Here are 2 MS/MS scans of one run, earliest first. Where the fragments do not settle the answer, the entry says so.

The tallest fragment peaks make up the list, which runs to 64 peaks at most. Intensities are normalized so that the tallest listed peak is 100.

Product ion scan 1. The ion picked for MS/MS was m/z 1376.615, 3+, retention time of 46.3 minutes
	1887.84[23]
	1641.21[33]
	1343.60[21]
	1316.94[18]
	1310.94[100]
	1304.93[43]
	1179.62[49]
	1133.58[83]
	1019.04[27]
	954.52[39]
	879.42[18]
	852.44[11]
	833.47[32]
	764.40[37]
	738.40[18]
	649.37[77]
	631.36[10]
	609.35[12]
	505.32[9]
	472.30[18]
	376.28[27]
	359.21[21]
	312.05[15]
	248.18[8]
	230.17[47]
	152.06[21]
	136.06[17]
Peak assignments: 1133.58 b15^2 | 649.37 y4 | 1179.62 b8 | 230.17 cleaved tag | 954.52 b12^2 | 764.40 y5 | 833.47 b10^2 | 1019.04 b13^2 | 376.28 y1 | 359.21 b1 | 738.40 b4 | 472.30 b2 | 879.42 y6 | 609.35 b3 | 852.44 b5 | 631.36 y4-H2O | 505.32 y2
Peptide call: [+229.1629]-ELHENVLDK[+229.1629]ELEENDS[+79.9663]ENS[+79.9663]EFEDDGSEK[+229.1629] as its M+1 isotope [fairly confident]; or [+229.1629]-ELHENVLDK[+229.1629]ELEENDS[+79.9663]EN[+0.9840]S[+79.9663]EFEDDGSEK[+229.1629] [doubtful]

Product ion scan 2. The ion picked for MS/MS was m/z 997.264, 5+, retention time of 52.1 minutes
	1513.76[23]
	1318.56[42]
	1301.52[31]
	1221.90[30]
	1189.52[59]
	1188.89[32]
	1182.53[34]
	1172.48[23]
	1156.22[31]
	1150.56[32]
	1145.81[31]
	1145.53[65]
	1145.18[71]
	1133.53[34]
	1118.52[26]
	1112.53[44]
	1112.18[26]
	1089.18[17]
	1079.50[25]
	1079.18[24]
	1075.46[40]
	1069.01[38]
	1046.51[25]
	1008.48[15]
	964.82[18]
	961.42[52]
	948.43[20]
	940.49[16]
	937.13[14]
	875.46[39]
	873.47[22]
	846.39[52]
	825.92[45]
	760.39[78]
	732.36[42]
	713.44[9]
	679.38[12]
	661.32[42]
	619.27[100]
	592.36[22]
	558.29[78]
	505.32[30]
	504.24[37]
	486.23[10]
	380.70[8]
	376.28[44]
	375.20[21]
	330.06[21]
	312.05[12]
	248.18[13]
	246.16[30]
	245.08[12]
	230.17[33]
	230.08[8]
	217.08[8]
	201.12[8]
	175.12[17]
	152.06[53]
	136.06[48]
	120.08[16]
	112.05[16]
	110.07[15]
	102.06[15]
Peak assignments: 619.27 y5 | 760.39 b5 | 1189.52 y10 | 961.42 y8 | 846.39 y7 | 825.92 b14^2 | 661.32 b4 | 732.36 y6 | 1318.56 y11 | 1075.46 y9 | 875.46 b15^2 | 1069.01 b18^2 | 504.24 y4 | 1133.53 b19^2 | 230.17 cleaved tag | 1301.52 y11-NH3 | 246.16 y2 | 1513.76 b13 | 1172.48 y10-NH3 | 873.47 b6 | 375.20 y3 | 175.12 y1 | 110.07 H immonium | 102.06 E immonium | 937.13 b22^3 | 245.08 int ED | 486.23 y4-H2O | 217.08 int ED-CO | 230.08 int ND
Peptide call: [+229.1629]-MENGVLGNALEGVHVEEEEGEK[+229.1629]TEDES[+79.9663]LVENNDNIDEEAR as its M+2 isotope [leaning]; or [+229.1629]-MENGVLGNALEGVHVEEEEGEK[+229.1629]T[+79.9663]EDESLVENNDNIDEEAR as its M+2 isotope [doubtful]

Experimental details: Taxonomy: Homo sapiens. The study compares two structurally related multi-kinase inhibitors, foretinib and cabozantinib, in lung cancer cells to explain their different anticancer activity. This dataset holds IMAC phosphoproteomics of H1155 cells treated with either drug or DMSO in duplicate, with all six samples combined in one TMT 6-plex pool and split into fractions. H1155 cells treated 3 h with 1 µM drug or DMSO; TMT 6-plex labelling, basic pH reversed-phase fractionation into 12 fractions, IMAC phosphopeptide enrichment; nano C18 LC, 120 min gradient, Q Exactive Plus data-dependent MS/MS. Sample details: strain: NCI-H1155; material: cells; health: lung cancer cell line; dose: 1 µM; time: 3 h; extract: IMAC phosphopeptide enrichment; tmt channels: DMSO vehicle, foretinib, cabozantinib (duplicates each). The proteins had been digested by trypsin.